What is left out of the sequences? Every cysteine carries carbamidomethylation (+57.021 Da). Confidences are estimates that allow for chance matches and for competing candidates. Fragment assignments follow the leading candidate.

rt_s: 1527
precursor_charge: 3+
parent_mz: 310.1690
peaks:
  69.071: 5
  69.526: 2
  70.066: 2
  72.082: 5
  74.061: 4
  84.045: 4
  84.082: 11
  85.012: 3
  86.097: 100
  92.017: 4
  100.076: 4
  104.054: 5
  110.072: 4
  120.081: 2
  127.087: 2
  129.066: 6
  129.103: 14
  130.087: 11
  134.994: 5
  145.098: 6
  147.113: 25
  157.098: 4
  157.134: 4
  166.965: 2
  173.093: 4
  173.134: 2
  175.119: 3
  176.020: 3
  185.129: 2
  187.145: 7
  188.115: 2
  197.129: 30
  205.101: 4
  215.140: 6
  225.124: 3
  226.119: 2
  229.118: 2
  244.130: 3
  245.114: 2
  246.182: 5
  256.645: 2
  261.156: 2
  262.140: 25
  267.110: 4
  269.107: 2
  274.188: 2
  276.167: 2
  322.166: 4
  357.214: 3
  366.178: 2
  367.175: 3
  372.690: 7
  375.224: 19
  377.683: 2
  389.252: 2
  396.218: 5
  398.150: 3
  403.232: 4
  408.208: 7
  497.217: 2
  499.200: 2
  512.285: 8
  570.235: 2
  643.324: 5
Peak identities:
* 147.113 = y1 +K
* 74.061 = y1^2
* 246.182 = y2 +V
* 375.224 = y3 +E
* 188.115 = y3^2
* 512.285 = y4 +H
* 256.645 = y4^2
* 643.324 = y5 +M
* 322.166 = y5^2
* 372.690 = y6^2 +T
* 408.208 = y7^2 +A
* 185.129 = b2 +IA
* 129.103 = y1-18
* 130.087 = y1-17
* 357.214 = y3-18
* 157.134 = a2
* 145.098 = AT-28 internal
* 173.093 = AT internal
* 229.118 = EV internal
* 267.110 = HE internal
* 269.107 = MH internal
* 366.178 = HEV internal
* 398.150 = MHE internal
* 497.217 = MHEV internal
* 499.200 = TMHE internal
* 72.082 = Imm-V
* 84.045 = Imm-E-18
* 84.082 = Imm-K-17
* 86.097 = Imm-L/I
* 104.054 = Imm-M
* 110.072 = Imm-H
Possible sequences:
* IATMHEVK 99%
Mods: none
Calculated mass: 927.4848 Da
Precursor error: +0.4 ppm
Explained intensity: 64%
Bond coverage: 7 of 7
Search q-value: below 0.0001
Species: Mus musculus
Precursor neutral mass: 927.485 Da
Residues the ladder does not order: none

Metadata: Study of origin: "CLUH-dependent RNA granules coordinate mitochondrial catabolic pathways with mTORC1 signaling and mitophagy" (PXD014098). Species: Mus musculus. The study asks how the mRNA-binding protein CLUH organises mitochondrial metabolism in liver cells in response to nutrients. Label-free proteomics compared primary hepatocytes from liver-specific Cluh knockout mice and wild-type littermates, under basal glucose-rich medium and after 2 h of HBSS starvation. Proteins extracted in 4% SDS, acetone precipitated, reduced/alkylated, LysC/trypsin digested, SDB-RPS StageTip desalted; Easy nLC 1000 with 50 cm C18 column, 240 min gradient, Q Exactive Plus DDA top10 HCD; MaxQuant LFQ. Experimental condition: material: primary hepatocytes; genotype: liver-specific Cluh knockout. Enzyme used for proteolysis: trypsin. Fragmented by HCD.